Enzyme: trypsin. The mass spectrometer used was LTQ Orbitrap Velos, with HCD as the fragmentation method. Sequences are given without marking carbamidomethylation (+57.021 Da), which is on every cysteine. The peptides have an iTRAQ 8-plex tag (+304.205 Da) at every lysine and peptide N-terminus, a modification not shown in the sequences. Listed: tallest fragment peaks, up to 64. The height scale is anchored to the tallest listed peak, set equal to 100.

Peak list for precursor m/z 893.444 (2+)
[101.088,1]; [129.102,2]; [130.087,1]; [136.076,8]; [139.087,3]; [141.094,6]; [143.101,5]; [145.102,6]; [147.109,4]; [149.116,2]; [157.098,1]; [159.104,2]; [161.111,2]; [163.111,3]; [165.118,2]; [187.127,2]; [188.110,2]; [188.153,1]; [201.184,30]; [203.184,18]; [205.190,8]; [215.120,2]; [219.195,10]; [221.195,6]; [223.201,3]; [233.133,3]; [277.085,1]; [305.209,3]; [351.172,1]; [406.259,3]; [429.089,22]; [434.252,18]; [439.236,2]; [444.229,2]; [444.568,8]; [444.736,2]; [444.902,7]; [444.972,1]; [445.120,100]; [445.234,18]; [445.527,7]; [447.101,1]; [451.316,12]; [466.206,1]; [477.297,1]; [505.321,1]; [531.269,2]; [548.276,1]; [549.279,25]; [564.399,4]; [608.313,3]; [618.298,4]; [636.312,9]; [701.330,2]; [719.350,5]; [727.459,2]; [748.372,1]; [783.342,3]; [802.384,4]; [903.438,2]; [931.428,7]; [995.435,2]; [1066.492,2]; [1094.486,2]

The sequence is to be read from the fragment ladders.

Precursor record: m/z 893.444 | charge 2+ | neutral mass 1784.873 Da.

Starting from water plus a proton (19.018), the y series reads from the C-terminus:
y1 451.316: +432.298 = K(+304.21)
y2 564.399: +113.083 = L/I
y3 727.459: +163.060 = Y
Difference between MH+ and the last y ion: 1058.42 = a gap of unknown composition

b ladder from the N-terminus, baseline proton = 1.007:
b1 434.252: +433.245 = E with the terminal +304.21
b2 549.279: +115.027 = D
b3 636.312: +87.033 = S
b4 783.342: +147.030 = M(+15.99)

Given the precursor mass, the b ion at 783.342 and the y ion at 727.459 break bonds that are 276.09 apart: a mass that would fit E + M(+15.99)

Combined: EDSM[Oxidation][gap 276.09]YLK. These steps give only the mass of each gap. L = Leu or Ile.

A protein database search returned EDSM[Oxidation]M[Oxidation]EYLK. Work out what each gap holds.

The gap of 276.09 is M[Oxidation]E, calculated 276.078.
The peptide's calculated mass is 1784.879 Da.

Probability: 99%
Peaks accounted for: imm Y 136.076 | cleaved tag 305.209 | a1 406.259 | b1 434.252 | y1 451.316 | b2-H2O 531.269 | b2 549.279 | y2 564.399 | a3 608.313 | b3-H2O 618.298 | b3 636.312 | b4-CH4SO 719.350 | y3 727.459 | b4 783.342 | b6-CH4SO 995.435